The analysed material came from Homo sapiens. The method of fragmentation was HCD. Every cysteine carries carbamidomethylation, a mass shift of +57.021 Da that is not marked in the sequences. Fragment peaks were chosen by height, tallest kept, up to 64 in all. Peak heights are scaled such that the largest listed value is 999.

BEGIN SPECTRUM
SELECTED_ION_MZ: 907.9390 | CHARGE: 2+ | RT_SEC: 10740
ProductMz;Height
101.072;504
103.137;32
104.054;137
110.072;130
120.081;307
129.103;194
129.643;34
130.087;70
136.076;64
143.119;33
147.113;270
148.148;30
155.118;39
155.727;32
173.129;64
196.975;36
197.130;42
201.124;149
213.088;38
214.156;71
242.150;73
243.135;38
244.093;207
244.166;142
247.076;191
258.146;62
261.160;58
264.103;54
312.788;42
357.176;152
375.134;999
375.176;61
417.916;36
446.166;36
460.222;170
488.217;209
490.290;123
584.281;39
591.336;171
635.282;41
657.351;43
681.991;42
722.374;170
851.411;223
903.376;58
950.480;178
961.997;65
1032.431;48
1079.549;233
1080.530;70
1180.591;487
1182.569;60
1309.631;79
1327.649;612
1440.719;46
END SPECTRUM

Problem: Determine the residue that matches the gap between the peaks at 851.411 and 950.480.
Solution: A gap of 99.069 fits valine (V), residue mass 99.068.

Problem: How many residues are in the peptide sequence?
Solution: Residues: 15.

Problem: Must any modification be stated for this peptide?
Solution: Modifications to report: none.

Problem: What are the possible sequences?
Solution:
1. MDQIFTEVEMTTLEK - 99%

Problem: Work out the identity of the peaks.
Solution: 101.072 imm(Q), 104.054 imm(M), 120.081 imm(F), 129.103 y1-H2O, 130.087 y1-NH3, 147.113 y1, 214.156 QI-CO internal, 242.150 QI internal, 243.135 LE internal, 244.093 DQ internal, 247.076 b2, 258.146 y2-H2O, 261.160 IF internal, 357.176 DQI internal, 375.134 b3, 460.222 a4, 488.217 b4, 490.290 y4, 591.336 y5, 635.282 b5, 722.374 y6, 851.411 y7, 950.480 y8, 1079.549 y9, 1180.591 y10, 1309.631 y11-H2O, 1327.649 y11, 1440.719 y12

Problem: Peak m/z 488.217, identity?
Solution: m/z 488.217, ion b4, the first 4 residues (MDQI), charge 1+.